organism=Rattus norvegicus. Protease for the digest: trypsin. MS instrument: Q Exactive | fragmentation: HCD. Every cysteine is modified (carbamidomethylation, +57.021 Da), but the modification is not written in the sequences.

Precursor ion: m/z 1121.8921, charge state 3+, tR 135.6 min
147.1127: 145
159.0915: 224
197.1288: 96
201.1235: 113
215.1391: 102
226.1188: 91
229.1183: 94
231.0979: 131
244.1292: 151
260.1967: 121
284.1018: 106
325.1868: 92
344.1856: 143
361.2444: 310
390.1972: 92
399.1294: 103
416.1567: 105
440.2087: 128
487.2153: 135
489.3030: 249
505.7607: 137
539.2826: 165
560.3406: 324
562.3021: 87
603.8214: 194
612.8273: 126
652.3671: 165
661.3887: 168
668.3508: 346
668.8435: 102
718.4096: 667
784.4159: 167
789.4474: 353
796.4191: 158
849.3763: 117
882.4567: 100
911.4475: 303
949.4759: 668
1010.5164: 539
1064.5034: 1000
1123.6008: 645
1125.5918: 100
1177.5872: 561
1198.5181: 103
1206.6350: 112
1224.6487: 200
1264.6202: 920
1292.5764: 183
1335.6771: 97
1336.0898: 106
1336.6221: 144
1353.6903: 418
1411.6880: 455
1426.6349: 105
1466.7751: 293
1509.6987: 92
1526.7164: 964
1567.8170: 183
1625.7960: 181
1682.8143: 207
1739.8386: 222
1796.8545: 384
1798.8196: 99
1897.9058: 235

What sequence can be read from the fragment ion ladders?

A neutral mass of 3362.654 Da follows from the precursor at m/z 1121.8921 with charge 3+.

y series, C-terminal end first, starting from the mass of water plus a proton (19.018):
y1 147.1127: +128.0949 = K
y2 260.1967: +113.0840 = L/I
y3 361.2444: +101.0477 = T
y4 489.3030: +128.0586 = Q
y5 560.3406: +71.0376 = A
y6 661.3887: +101.0481 = T
y7 718.4096: +57.0209 = G
y8 789.4474: +71.0378 = A
y9 949.4759: +160.0285 = C(+57.02)
y10 1064.5034: +115.0275 = D
y11 1177.5872: +113.0838 = L/I
y12 1264.6202: +87.0330 = S
y13 1411.6880: +147.0678 = F
y14 1526.7164: +115.0284 = D
y15 1625.7960: +99.0796 = V
y16 1682.8143: +57.0183 = G
y17 1739.8386: +57.0243 = G
y18 1796.8545: +57.0159 = G
y19 1897.9058: +101.0513 = T
From the end of the y ladder to the whole peptide (MH+): 1465.76 = an unassigned stretch

From the N-terminus, the b series, with one proton (1.007) as its origin:
b2 229.1183: +228.1110 = a gap consistent with D + L/I, or E + V, or M + P
b(n) 796.4191: +567.3008 = an unassigned stretch
b(n) 911.4475: +115.0284 = D
b(n) 1010.5164: +99.0689 = V
b(n) 1123.6008: +113.0844 = L/I
b(n) 1224.6487: +101.0479 = T
b(n) 1353.6903: +129.0416 = E
b(n) 1466.7751: +113.0848 = L/I
b(n) 1567.8170: +101.0419 = T

What the steps support is <228.1110><567.3008>DVLTELTGGGVDFSLDCAGTAQTLK; they leave the rest open. Any L could be I.

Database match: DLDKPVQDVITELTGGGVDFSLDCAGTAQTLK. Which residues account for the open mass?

228.1110 = DL (calculated 228.111)
567.3008 = DKPVQ (calculated 567.302)
Peptide mass: 3362.655 Da (calculated).

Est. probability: 99%
Peak annotations: 147.1127 = y1, 197.1288 = internal PV, 201.1235 = a2, 215.1391 = internal IT, 229.1183 = b2, 231.0979 = internal TE, 244.1292 = internal DK, 260.1967 = y2, 325.1868 = internal PVQ, 361.2444 = y3, 390.1972 = b7-NH3++, 489.3030 = y4, 505.7607 = b9++, 539.2826 = internal PVQDV, 560.3406 = y5, 562.3021 = b10++, 603.8214 = b11-H2O++, 612.8273 = b11++, 652.3671 = internal PVQDVI, 661.3887 = y6, 718.4096 = y7, 784.4159 = b14++, 789.4474 = y8, 796.4191 = b7, 911.4475 = b8, 949.4759 = y9, 1010.5164 = b9, 1064.5034 = y10, 1123.6008 = b10, 1177.5872 = y11, 1206.6350 = b11-H2O, 1224.6487 = b11, 1264.6202 = y12, 1335.6771 = b12-H2O, 1353.6903 = b12, 1411.6880 = y13, 1466.7751 = b13, 1509.6987 = y14-NH3, 1526.7164 = y14, 1567.8170 = b14, 1625.7960 = y15, 1682.8143 = y16, 1739.8386 = y17, 1796.8545 = y18, 1897.9058 = y19